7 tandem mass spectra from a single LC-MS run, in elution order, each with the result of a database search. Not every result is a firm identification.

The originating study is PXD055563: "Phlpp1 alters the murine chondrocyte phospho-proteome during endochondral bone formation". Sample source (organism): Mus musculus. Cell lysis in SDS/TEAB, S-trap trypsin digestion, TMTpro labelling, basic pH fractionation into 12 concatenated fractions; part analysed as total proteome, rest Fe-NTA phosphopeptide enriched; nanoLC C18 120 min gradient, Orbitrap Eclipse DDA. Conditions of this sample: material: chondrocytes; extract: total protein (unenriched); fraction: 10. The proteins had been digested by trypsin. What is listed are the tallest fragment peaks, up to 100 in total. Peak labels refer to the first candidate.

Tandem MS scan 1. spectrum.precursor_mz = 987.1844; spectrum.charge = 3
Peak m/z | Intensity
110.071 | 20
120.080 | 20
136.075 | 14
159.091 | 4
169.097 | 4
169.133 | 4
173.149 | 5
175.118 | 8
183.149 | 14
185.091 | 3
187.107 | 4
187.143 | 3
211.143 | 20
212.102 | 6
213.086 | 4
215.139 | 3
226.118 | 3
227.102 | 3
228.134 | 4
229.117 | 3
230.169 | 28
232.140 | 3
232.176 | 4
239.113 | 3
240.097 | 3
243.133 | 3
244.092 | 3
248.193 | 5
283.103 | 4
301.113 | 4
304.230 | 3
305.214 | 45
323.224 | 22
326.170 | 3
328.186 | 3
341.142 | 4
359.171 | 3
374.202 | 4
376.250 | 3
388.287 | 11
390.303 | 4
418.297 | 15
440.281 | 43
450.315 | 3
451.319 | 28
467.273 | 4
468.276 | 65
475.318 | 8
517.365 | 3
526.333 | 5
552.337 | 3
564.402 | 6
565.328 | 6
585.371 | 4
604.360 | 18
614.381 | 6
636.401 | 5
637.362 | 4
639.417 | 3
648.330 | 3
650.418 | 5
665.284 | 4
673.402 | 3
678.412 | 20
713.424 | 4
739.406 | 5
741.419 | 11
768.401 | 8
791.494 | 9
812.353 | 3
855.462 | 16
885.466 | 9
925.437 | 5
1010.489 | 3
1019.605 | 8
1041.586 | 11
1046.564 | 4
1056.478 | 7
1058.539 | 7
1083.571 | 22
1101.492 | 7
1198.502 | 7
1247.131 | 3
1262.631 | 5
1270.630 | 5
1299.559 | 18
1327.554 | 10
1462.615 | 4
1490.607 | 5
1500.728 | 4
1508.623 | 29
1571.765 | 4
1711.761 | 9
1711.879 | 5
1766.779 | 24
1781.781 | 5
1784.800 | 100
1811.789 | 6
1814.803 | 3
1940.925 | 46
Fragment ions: 451.319: y1 +K[+304.2071]; 614.381: y2 +Y; 1010.489: y5 +MNE[+21.9819]; 1270.630: y7 +FI; 1500.728: y9 +TE; 1571.765: y10 +A; 1940.925: y14; 468.276: b1 +[+304.2071]-Y; 565.328: b2 +P; 678.412: b3 +L; 791.494: b4 +I; 1019.605: b6 +ID; 374.202: y3-H2O^2+; 440.281: a1; 650.418: a3; 326.170: internal IDP; 359.171: internal IMN; 552.337: internal PLIID; 120.080: Imm-F; 136.075: Imm-Y; 305.214: intact tag
Top hit: [+304.2071]-YPLIIDPSGQATEFIMNEYK[+304.2071] with a sodium ion in place of a proton (+21.982 Da); the site is not settled
Chance of being right: 0.90

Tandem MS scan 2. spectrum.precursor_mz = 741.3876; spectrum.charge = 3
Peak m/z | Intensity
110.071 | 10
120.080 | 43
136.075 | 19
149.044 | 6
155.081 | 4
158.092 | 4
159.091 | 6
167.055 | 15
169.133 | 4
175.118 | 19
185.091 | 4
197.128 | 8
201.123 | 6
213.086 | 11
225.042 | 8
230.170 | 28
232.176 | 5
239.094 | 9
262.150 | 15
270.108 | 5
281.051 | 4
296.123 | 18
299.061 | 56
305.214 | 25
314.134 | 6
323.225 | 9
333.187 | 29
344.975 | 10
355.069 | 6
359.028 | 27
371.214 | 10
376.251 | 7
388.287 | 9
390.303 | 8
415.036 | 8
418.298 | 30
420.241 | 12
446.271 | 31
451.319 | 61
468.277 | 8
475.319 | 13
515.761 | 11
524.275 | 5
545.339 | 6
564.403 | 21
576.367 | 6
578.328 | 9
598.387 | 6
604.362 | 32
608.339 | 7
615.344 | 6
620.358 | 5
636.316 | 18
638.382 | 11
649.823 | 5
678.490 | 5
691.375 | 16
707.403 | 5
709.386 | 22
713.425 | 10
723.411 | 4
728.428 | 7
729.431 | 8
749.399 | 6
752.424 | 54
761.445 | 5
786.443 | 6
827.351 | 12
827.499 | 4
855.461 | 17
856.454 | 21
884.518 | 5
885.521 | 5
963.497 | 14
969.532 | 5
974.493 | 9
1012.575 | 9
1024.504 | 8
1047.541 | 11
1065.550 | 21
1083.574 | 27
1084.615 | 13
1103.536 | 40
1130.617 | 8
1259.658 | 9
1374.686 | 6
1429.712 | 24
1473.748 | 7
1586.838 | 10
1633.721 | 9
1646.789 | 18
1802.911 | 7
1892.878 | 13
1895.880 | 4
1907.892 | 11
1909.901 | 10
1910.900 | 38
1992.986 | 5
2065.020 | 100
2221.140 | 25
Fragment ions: 451.319: y1 +K[+304.2071]; 598.387: y2 +F; 761.445: y3 +Y; 1259.658: y7; 1374.686: y8 +D; 1473.748: y9 +V; 1586.838: y10 +I; 1802.911: y12 +TD; 420.241: b1 +[+304.2071]-D; 636.316: b3 +TD; 749.399: b4 +I; 963.497: b6 +VD; 120.080: Imm-F; 136.075: Imm-Y; 305.214: intact tag
Top hit: [+304.2071]-DTDIVDEAIYYFK[+304.2071] with a sodium ion in place of a proton (+21.982 Da) (unlocalised)
Chance of being right: 0.75

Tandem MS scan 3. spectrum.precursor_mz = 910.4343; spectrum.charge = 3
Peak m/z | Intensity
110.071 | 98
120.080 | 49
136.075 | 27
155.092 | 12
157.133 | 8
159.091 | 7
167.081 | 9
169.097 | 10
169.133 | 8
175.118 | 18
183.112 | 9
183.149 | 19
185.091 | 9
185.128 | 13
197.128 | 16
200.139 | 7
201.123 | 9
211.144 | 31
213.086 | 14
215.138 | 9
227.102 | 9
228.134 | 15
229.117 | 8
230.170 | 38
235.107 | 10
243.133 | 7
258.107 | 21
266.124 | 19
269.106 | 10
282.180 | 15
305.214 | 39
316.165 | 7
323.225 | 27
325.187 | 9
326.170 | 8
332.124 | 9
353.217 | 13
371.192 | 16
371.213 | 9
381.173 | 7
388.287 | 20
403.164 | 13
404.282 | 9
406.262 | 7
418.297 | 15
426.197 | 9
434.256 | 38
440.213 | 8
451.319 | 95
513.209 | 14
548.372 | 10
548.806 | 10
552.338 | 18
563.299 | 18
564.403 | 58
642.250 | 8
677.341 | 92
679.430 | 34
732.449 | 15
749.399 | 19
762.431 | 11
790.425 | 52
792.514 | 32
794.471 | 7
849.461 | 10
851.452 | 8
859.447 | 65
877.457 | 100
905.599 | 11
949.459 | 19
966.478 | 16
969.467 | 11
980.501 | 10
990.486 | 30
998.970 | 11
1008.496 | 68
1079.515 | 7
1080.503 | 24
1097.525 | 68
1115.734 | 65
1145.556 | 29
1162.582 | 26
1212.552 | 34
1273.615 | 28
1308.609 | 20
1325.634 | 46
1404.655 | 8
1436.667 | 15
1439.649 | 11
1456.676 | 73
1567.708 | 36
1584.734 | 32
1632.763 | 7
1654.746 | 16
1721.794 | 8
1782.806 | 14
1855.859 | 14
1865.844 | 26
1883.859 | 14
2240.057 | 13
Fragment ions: 642.250: y5; 969.467: y8 +TLL; 1097.525: y9 +Q; 1212.552: y10 +D; 1325.634: y11 +L; 1456.676: y12 +M; 1584.734: y13 +Q; 1721.794: y14 +H; 434.256: b1 +[+304.2071]-E; 563.299: b2 +E; 677.341: b3 +N; 790.425: b4 +L; 877.457: b5 +S; 1008.496: b6 +M; 1145.556: b7 +H; 1273.615: b8 +Q; 1404.655: b9 +M; 1632.763: b11 +LD; 1079.515: y9-H2O; 1080.503: y9-NH3; 1308.609: y11-NH3; 1439.649: y12-NH3; 1567.708: y13-NH3; 859.447: b5-H2O; 990.486: b6-H2O; 406.262: a1; 762.431: a4; 849.461: a5; 980.501: a6; 183.112: internal LS-H2O; 197.128: internal TL-H2O; 200.139: internal NL-CO; 201.123: internal LS; 215.138: internal TL; 228.134: internal NL; 229.117: internal LD; 266.124: internal HQ; 269.106: internal MH; 110.071: Imm-H; 305.214: intact tag
Top hit: [+304.2071]-EENLSMHQMLDQTLLELNNM with a sodium ion in place of a proton (+21.982 Da); the site is not settled
Chance of being right: 0.90

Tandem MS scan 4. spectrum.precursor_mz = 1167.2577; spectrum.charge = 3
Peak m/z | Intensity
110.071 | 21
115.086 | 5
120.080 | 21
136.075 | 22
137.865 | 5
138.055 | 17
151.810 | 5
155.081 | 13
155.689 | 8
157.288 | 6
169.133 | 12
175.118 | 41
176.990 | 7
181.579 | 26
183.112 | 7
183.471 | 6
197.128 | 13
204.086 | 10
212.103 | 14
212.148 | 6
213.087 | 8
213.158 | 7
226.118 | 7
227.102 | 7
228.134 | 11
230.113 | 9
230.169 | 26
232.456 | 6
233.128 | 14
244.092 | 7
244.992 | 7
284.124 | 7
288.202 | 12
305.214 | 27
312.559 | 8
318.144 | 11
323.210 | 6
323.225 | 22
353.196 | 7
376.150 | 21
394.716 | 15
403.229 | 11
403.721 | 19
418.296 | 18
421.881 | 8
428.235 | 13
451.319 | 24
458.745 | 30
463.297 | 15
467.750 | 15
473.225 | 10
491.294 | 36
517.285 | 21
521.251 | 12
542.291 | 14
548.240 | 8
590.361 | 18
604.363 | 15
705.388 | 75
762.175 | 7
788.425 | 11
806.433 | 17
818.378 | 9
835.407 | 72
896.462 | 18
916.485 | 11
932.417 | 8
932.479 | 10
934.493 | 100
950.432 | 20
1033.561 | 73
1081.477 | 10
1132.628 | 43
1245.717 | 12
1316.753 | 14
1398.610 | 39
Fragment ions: 175.118: y1 +R; 521.251: y4 +NTM; 835.407: y7 +NTV; 950.432: y8 +N[+0.9840]; 1081.477: y9 +M; 1398.610: y12 +PGY; 491.294: b1 +[+304.2071]-W; 590.361: b2 +V; 705.388: b3 +D; 806.433: b4 +T; 934.493: b5 +Q; 1033.561: b6 +V; 1132.628: b7 +V; 1245.717: b8 +L; 1316.753: b9 +A; 818.378: y7-NH3; 932.417: y8-H2O; 788.425: b4-H2O; 916.485: b5-H2O; 463.297: a1; 155.081: internal PG; 169.133: internal PV-CO; 197.128: internal PV; 212.103: internal TQ-H2O; 213.158: internal VL; 228.134: internal QV; 230.113: internal TQ; 318.144: internal PGY; 376.150: internal PYD; 136.075: Imm-Y; 305.214: intact tag
Top hit: [+304.2071]-WVDTQVVLALPYDTPVPGYMN[+0.9840]NTVNTMR
Chance of being right: 0.98
Order not shown by the fragments: L10-V16, P17-Y19, N22-V24, N25-M27

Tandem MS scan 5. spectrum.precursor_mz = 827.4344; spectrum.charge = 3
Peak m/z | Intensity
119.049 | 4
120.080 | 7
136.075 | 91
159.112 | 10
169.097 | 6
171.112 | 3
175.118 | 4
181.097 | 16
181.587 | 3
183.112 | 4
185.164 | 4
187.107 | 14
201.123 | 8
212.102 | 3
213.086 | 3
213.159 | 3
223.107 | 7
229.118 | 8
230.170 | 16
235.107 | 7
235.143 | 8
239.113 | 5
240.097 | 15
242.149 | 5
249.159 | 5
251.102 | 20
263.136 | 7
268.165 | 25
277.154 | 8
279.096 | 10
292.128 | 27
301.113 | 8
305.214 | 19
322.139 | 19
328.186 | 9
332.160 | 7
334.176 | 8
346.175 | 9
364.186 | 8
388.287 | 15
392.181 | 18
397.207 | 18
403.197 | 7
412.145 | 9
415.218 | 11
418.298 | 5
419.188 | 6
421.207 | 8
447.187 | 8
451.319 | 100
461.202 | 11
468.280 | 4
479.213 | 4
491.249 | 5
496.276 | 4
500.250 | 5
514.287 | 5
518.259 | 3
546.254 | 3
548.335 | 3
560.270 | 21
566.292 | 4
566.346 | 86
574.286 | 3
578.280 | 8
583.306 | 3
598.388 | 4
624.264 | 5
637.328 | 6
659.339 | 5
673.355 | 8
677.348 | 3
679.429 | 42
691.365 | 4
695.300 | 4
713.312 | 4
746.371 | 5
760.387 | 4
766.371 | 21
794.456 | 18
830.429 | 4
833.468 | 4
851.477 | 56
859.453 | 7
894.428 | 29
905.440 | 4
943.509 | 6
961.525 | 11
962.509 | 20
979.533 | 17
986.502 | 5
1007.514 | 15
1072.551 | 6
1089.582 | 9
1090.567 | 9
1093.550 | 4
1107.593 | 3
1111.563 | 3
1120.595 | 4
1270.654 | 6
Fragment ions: 451.319: y1 +K[+304.2071]; 566.346: y2 +D; 679.429: y3 +L; 794.456: y4 +D; 851.477: y5 +G; 979.533: y6 +Q; 1107.593: y7 +Q; 1270.654: y8 +Y; 187.107: b2 +VS; 514.287: b5 +VLD; 677.348: b6 +Y; 1111.563: b10; 548.335: y2-H2O; 833.468: y5-H2O; 961.525: y6-H2O; 962.509: y6-NH3; 1089.582: y7-H2O; 1090.567: y7-NH3; 169.097: b2-H2O; 268.165: b3-H2O; 496.276: b5-H2O; 659.339: b6-H2O; 859.453: b8-H2O; 1093.550: b10-H2O; 159.112: a2; 171.112: internal AV; 183.112: internal LS-H2O; 185.164: internal VL-CO; 201.123: internal LS; 213.159: internal VL; 223.107: internal SY-CO; 229.118: internal LD; 235.107: internal YA; 235.143: internal VY-CO; 249.159: internal YL-CO; 251.102: internal SY; 263.136: internal VY; 277.154: internal YL; 279.096: internal DY; 292.128: internal YQ; 301.113: internal QGD; 322.139: internal SYA; 328.186: internal VLD; 334.176: internal YAV; 346.175: internal YLS-H2O; 364.186: internal YLS; 392.181: internal LDY; 415.218: internal SVLD; 421.207: internal SYAV; 479.213: internal DYLS; 491.249: internal VLDY; 136.075: Imm-Y; 305.214: intact tag
Top hit: VSVLDYLSYAVYQQGDLDK[+304.2071]
Chance of being right: 0.99
Order not shown by the fragments: V1-S2, V3-D5, L7-A10

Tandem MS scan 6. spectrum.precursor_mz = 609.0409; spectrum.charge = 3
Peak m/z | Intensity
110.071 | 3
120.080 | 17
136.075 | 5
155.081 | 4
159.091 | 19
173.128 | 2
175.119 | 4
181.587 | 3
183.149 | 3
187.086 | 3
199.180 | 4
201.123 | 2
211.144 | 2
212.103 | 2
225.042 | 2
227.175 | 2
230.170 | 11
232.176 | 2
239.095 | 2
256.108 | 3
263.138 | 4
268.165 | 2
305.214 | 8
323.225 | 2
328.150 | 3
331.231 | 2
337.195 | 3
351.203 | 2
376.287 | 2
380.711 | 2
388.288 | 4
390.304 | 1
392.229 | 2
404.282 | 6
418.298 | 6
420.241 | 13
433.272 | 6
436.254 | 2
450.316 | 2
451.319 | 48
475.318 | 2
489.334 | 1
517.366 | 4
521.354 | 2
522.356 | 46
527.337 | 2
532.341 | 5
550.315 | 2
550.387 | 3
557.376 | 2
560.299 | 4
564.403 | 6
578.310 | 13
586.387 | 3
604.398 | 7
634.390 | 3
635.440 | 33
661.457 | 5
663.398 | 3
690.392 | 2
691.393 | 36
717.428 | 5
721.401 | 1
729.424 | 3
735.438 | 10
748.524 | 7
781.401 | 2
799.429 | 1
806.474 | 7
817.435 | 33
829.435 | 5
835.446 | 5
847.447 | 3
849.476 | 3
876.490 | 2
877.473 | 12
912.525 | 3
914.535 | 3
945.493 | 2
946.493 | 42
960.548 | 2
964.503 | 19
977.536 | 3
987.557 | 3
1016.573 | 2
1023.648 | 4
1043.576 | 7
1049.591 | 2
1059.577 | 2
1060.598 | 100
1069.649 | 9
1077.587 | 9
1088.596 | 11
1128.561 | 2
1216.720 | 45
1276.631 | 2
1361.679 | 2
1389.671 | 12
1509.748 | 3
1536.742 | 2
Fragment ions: 451.319: y1 +K[+304.2071]; 522.356: y2 +A; 635.440: y3 +I; 748.524: y4 +I; 420.241: b1 +[+304.2071]-N[+0.9840]; 578.310: b3 +GT; 691.393: b4 +L; 877.473: b5 +W; 964.503: b6 +S; 1077.587: b7 +L; 560.299: b3-H2O; 946.493: b6-H2O; 1059.577: b7-H2O; 550.315: a3; 663.398: a4; 849.476: a5; 1049.591: a7; 159.091: Imm-W; 305.214: intact tag
Top hit: [+304.2071]-N[+0.9840]GTLWSLIIAK[+304.2071]
Chance of being right: 0.99
Order not shown by the fragments: G2-T3

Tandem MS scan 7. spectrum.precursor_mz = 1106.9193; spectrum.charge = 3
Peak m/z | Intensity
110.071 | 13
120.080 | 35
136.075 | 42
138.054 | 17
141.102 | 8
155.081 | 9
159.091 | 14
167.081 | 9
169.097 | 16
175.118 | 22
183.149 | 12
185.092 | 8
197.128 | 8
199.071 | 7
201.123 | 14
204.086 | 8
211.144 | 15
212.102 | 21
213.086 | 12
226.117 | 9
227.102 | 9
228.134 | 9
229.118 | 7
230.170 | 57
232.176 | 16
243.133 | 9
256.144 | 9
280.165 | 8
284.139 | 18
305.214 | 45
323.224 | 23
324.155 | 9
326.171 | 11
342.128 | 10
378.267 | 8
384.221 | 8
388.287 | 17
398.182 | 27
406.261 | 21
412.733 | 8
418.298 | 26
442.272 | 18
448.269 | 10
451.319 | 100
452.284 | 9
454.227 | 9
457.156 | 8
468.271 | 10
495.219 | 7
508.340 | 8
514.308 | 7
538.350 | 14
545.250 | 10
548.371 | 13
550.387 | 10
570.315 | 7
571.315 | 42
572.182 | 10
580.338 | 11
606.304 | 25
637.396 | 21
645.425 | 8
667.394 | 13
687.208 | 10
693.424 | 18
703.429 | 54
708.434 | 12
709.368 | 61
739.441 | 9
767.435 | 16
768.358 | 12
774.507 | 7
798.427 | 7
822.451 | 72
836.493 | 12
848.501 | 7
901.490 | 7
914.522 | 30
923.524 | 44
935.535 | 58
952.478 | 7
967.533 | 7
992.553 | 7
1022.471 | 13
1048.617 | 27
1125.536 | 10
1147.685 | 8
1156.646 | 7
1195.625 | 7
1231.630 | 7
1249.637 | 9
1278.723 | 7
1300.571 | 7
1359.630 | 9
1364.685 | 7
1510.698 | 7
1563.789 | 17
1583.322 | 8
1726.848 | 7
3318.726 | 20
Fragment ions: none
Top hit: no peptide assigned